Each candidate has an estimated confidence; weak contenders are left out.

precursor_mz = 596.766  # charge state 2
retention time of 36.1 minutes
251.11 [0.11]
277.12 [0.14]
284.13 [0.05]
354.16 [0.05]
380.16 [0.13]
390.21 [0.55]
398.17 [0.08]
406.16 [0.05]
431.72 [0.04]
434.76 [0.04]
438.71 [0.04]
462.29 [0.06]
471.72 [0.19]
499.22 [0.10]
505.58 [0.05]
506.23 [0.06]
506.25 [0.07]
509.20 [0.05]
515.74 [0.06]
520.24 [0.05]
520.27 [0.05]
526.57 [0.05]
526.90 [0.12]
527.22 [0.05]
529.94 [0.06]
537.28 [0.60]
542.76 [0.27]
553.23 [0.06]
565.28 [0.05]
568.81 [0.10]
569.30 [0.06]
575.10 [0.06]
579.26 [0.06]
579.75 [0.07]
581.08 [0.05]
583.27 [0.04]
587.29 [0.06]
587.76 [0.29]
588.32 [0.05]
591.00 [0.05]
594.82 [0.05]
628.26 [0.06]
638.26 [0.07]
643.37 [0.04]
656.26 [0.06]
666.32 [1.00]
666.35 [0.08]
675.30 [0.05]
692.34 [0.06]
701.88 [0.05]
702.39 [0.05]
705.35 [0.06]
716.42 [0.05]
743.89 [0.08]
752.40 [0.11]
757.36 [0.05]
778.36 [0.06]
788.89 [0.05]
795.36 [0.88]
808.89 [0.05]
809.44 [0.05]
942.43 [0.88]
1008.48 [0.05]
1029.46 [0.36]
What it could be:
  YSFEEFSQR (confidence 99%)
Modified residues: none
Molecular formula: C54H73N13O18
Calculated mass: 1191.5197 Da
Share of listed intensity explained: 68%
Cleavages seen: 6 of 8
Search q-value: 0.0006
Source protein: Unconventional myosin-VIIb (MYO7B, A0AAA9T0J5)
Position in protein: 695-703
Fragment ions: 251.11 is b2 | 277.12 is internal FE | 380.16 is b3-H2O | 390.21 is y3 | 398.17 is b3 | 406.16 is internal FEE | 471.72 is y7²⁺ | 499.22 is a4 | 506.23 is y8-H2O²⁺ | 509.20 is b4-H2O | 527.22 is b4 | 537.28 is y4 | 553.23 is internal FEEF | 587.76 is parent-H2O²⁺ | 628.26 is a5 | 638.26 is b5-H2O | 656.26 is b5 | 666.32 is y5 | 795.36 is y6 | 942.43 is y7 | 1029.46 is y8

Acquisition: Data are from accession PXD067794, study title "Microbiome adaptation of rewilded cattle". Organism of origin: Bos taurus. Experimental condition: material: feces; setting: rewilded free-ranging herd, forest and coastal foraging; extract: microbial cell protein, in-gel tryptic digest. The proteins were cleaved with trypsin. Analysis was carried out on timsTOF Pro.